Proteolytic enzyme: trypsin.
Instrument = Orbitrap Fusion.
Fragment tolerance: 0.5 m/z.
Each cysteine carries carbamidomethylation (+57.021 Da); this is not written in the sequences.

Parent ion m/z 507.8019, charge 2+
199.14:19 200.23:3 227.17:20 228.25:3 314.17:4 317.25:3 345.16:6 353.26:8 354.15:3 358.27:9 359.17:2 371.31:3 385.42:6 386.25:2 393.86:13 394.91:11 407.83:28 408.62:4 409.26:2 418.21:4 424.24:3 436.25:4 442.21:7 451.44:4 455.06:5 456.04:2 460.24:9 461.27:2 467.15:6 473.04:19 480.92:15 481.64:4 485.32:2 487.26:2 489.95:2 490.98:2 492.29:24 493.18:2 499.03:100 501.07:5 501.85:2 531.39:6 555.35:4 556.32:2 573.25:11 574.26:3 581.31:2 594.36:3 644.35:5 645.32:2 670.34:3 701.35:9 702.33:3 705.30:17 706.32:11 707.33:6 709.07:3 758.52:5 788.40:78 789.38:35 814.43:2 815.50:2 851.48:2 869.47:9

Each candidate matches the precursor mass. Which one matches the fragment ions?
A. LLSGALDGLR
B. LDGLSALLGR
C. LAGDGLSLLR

A.

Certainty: firm
Interpreted peaks:
199.14 → a_2
227.17 → b_2
314.17 → b_3
345.16 → y_3
353.26 → b_4-H2O
371.31 → b_4
424.24 → b_5-H2O
460.24 → y_4
461.27 → y_4 iso1
499.03 → p-H2O^2
573.25 → y_5
574.26 → y_5 iso1
644.35 → y_6
645.32 → y_6 iso1
670.34 → b_7
701.35 → y_7
702.33 → y_7 iso1
788.40 → y_8
789.38 → y_8 iso1